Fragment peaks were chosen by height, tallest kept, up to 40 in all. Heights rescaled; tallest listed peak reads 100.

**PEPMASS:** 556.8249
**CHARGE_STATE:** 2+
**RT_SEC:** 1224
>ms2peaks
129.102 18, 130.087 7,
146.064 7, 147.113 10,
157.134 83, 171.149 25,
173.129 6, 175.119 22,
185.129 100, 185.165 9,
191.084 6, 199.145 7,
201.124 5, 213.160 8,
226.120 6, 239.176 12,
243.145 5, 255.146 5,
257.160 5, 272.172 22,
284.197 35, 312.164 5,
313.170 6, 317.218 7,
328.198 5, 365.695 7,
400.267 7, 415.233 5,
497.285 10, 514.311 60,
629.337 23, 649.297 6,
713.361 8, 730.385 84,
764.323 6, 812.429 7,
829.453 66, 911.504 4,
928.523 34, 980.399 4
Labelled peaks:
  175.119 y1 +R
  272.172 y2 +P
  400.267 y3 +K
  514.311 y4 +N
  629.337 y5 +D
  730.385 y6 +T
  365.695 y6++
  829.453 y7 +V
  415.233 y7++
  928.523 y8 +V
  185.129 b2 +AL
  284.197 b3 +V
  255.146 y2-NH3
  497.285 y4-NH3
  713.361 y6-NH3
  812.429 y7-NH3
  911.504 y8-NH3
  157.134 a2
  171.149 int. VV-CO
  173.129 int. VT-CO
  185.165 int. LV-CO
  199.145 int. VV
  201.124 int. VT
  213.160 int. LV
  243.145 int. NK
First choice: ALVVTDNKPR
Probability correct: 99%
Also possible: n/a
Modified residues: none
Molecular formula: C48H85N15O15
Calculated mass: 1111.6350 Da
Precursor mass error: +0.3 ppm
Explained intensity: 86%
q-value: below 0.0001
Protein: Copper homeostasis lipoprotein (cutF, B4F250)
Location: 202-211
Precursor neutral mass: 1111.635 Da

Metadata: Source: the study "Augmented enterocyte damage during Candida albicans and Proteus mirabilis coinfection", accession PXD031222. Species in the dataset: Candida albicans and Proteus mirabilis HI4320. Experimental condition: strain: HI4320; medium: KBM cell culture medium; treatment: none (unconditioned medium); time: 5 h. Enzyme: trypsin. MS/MS acquired on Q Exactive HF.